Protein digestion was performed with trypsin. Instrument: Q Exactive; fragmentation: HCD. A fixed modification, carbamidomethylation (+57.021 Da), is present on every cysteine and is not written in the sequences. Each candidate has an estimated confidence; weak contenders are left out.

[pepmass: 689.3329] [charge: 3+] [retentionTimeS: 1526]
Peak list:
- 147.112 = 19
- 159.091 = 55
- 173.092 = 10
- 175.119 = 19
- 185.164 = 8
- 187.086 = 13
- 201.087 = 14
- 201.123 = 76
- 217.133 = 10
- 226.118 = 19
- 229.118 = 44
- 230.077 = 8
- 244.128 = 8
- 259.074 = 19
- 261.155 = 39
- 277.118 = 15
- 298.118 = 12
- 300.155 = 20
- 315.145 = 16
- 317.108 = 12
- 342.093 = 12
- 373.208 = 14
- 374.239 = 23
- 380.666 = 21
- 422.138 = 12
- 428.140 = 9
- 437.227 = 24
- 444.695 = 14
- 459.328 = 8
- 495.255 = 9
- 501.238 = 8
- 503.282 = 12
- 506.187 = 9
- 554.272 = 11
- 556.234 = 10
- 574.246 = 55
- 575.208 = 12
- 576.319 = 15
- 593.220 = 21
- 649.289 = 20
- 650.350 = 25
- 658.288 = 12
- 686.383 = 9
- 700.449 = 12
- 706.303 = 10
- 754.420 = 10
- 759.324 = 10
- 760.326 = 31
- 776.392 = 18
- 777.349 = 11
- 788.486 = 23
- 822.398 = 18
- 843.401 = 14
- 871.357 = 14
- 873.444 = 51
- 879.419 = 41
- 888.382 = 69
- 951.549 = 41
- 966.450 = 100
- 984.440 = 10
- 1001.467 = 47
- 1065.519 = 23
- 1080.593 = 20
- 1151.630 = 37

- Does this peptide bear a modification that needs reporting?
  Modifications to report: none.

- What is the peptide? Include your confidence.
  KNDSEWQLVSGGDFEINK
Match probability: 99%

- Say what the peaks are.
  147.112,y1
159.091,imm. W
226.118,b2-NH3
230.077,int. ND
244.128,y2-NH3
261.155,y2
277.118,int. FE
315.145,int. WQ
317.108,int. NDS
374.239,y3
380.666,b6^2+
444.695,b7^2+
501.238,b8^2+
503.282,y4
556.234,b5-H2O
574.246,b5
650.350,y5
760.326,b6
822.398,y7
871.357,b7-NH3
879.419,y8
888.382,b7
966.450,y9
984.440,b8-NH3
1001.467,b8
1065.519,y10

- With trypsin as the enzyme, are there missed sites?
  1 altogether: after K1.